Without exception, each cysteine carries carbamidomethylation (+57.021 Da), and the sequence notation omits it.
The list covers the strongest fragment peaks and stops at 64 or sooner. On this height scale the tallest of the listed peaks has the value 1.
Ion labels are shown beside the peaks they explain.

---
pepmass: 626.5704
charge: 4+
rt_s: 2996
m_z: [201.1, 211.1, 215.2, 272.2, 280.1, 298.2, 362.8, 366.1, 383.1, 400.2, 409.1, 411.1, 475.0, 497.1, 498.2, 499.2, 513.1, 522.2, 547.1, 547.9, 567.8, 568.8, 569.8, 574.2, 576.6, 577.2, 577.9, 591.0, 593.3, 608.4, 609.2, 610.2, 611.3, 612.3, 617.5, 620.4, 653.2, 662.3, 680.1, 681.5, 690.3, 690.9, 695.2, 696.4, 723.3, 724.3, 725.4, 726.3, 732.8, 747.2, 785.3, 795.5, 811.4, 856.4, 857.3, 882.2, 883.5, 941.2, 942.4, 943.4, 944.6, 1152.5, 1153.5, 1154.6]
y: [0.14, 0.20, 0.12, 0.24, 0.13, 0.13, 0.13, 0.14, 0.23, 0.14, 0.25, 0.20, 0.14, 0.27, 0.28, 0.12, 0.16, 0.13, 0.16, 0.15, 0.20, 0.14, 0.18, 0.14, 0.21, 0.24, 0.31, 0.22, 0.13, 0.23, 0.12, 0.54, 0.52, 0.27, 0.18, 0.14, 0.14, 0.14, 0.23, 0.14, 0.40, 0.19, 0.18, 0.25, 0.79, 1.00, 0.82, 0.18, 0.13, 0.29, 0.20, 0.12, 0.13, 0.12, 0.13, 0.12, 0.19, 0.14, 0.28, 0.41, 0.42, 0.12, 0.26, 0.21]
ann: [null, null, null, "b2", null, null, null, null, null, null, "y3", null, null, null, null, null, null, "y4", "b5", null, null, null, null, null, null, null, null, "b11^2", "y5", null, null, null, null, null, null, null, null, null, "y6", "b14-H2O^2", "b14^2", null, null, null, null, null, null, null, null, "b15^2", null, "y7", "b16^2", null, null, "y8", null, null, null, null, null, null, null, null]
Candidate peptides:
1) DRFGAINGVIHAAGIESDSAIFDK (prob. 99%)
Modified residues: none
Elemental formula: C110H171N31O36
Theoretical neutral mass: 2502.2503 Da
Share of listed intensity explained: 17%
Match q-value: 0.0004
Protein's organism: Bacillus subtilis
Measured neutral mass: 2502.252 Da

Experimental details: Biological source: Bacillus subtilis subsp. subtilis NCIB 3610 = ATCC 6051 = DSM 10. Experimental condition: strain: NCIB 3610; material: pellicle biofilm cells; time: 28 h. The digestion used trypsin. Peptide fragmentation: HCD. Fragment tolerance: 0.5 m/z.